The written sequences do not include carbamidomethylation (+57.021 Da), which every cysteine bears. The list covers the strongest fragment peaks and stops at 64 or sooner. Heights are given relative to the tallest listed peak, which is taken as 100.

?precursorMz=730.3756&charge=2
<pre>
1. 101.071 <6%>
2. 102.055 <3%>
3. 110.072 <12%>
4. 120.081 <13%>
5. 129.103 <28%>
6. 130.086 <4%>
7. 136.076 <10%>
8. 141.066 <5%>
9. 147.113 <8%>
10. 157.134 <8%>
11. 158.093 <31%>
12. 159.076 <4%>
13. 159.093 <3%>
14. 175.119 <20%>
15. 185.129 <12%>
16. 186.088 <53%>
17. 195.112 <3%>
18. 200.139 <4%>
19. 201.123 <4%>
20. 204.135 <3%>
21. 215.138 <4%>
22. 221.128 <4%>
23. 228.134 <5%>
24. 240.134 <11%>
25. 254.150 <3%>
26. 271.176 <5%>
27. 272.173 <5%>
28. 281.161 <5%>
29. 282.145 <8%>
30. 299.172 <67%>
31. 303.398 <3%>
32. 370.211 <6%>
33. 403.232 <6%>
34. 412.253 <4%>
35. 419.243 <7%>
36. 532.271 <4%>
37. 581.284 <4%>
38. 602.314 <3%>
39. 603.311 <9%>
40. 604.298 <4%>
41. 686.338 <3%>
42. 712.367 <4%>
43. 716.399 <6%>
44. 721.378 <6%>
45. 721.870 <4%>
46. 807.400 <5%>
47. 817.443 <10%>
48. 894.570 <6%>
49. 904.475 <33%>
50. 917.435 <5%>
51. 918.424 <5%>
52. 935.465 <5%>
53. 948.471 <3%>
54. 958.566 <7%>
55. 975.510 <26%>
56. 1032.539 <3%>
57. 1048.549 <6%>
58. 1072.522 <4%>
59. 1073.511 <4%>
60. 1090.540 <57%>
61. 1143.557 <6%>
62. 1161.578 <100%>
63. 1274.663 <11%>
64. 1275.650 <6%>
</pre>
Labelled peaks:
* 175.119 = y1
* 403.232 = y3
* 532.271 = y4
* 603.311 = y5
* 716.399 = y6
* 817.443 = y7
* 904.475 = y8
* 975.510 = y9
* 1090.540 = y10
* 1161.578 = y11
* 1274.663 = y12
* 186.088 = b2
* 299.172 = b3
* 370.211 = b4
* 1072.522 = y10-18
* 1073.511 = y10-17
* 1143.557 = y11-18
* 281.161 = b3-18
* 282.145 = b3-17
* 158.093 = a2
* 271.176 = a3
* 141.066 = AS-18 internal
* 157.134 = AI-28 internal
* 159.076 = AS internal
* 185.129 = AI internal
* 215.138 = TL internal
* 102.055 = imm(E)
Candidate: NAIAN[Deamidated]ASTLAEVER (99%)
Modifications: deamidation on N5; Molecular formula: C60H102N18O24; Calculated monoisotopic mass: 1458.7314 Da; Mass error: +3.6 ppm; Matched intensity: 70%; Source protein: U2 small nuclear ribonucleoprotein A' (SNRPA1, P09661); Neutral mass: 1458.737 Da; Order not shown by the fragments: N1-A2, V12-E13

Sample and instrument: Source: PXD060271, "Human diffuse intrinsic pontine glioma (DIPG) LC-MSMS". Material from Homo sapiens was analysed. The study examines how H3.3K27M oncohistones drive CREB5/ID1 expression to sustain stem-like states in diffuse intrinsic pontine glioma (DIPG) cells, and how CREB5 works with the chromatin remodeler BRG1. This dataset is an anti-Flag immunoprecipitation mass spectrometry experiment in DIPG cells, comparing a Flag-tagged bait with an empty vector control. Experimental condition: material: cells; extract: anti-Flag immunoprecipitation. Digestion protease: trypsin. Precursors were fragmented using HCD; instrument: Q Exactive HF.